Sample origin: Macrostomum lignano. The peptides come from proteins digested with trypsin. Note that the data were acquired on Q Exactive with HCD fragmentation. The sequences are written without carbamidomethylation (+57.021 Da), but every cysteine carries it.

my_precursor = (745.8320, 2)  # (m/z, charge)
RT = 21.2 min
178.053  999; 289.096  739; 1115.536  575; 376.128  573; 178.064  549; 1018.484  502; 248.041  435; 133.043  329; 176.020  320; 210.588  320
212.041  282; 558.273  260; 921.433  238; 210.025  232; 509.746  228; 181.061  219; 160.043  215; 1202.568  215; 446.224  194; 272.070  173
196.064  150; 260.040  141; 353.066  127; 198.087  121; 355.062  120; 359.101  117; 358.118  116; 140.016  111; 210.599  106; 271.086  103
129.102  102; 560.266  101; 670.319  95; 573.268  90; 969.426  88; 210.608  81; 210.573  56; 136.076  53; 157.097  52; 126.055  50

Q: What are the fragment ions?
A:
  129.102 y1-18
  133.043 a1
  136.076 imm(Y)
  271.086 b2-18
  272.070 b2-17
  289.096 b2
  358.118 b3-18
  359.101 b3-17
  376.128 b3
  446.224 y4
  509.746 y9^2+
  558.273 y10^2+
  560.266 y5
  573.268 internal-PPTYN
  670.319 internal-PPPTYN
  921.433 y8
  1018.484 y9
  1115.536 y10
  1202.568 y11

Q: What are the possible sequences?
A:
1. CQSPPPTYNPSDK - secure

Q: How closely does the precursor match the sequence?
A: Theory gives m/z 745.8326; the error is then -0.9 ppm.